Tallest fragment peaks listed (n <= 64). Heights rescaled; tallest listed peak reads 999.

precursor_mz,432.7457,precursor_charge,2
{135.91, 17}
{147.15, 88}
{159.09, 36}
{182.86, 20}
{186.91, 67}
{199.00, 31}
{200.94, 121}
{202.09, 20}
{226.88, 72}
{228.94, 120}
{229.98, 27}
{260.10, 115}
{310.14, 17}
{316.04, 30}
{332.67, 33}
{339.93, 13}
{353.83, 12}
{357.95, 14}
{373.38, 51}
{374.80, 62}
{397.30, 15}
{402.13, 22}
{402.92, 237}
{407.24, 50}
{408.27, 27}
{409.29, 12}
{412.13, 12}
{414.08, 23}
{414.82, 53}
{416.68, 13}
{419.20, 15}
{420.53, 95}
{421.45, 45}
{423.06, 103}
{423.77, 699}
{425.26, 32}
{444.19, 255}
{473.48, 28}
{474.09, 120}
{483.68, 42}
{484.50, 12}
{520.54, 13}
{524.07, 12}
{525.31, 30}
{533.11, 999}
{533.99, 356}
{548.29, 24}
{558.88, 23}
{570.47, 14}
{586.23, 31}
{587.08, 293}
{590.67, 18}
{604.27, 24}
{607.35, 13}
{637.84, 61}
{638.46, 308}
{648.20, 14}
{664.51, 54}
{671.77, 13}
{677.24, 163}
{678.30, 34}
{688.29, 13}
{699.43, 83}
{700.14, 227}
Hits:
  EAGYALIK, 99%
Modifications: none; Theoretical neutral mass: 863.4753 Da; Error: +1.8 ppm; Explained intensity: 36%; Backbone bonds with an ion: 5 of 7; Residues the ladder does not order: E1-A2, G3-Y4
Assigned peaks: 147.15 = y1+, 200.94 = b2+, 260.10 = y2+, 373.38 = y3+, 423.77 = p-H2O++, 444.19 = y4+, 474.09 = b5-H2O+, 587.08 = b6-H2O+, 664.51 = y6+, 700.14 = b7-H2O+

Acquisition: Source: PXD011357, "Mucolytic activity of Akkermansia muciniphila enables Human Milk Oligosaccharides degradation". The sample derives from Akkermansia muciniphila ATCC BAA-835. The study asks whether Akkermansia muciniphila can grow on human milk and degrade human milk oligosaccharides using its mucin-degrading enzymes. Label-free proteomics compared cells grown in basal medium with purified mucin (15 h) against cells grown with 10% human milk (48 h), with 4 biological replicates each and each gel lane cut into three slices. Sample details: strain: Muc T (ATCC BAA-835); material: cells; genotype: wild type; medium: basal medium with 0.5% purified mucin; time: 15 h. Proteins were cut into peptides with trypsin. Which instrument and fragmentation? LTQ Orbitrap and CID. MS2 resolution: low (0.5 m/z tolerance).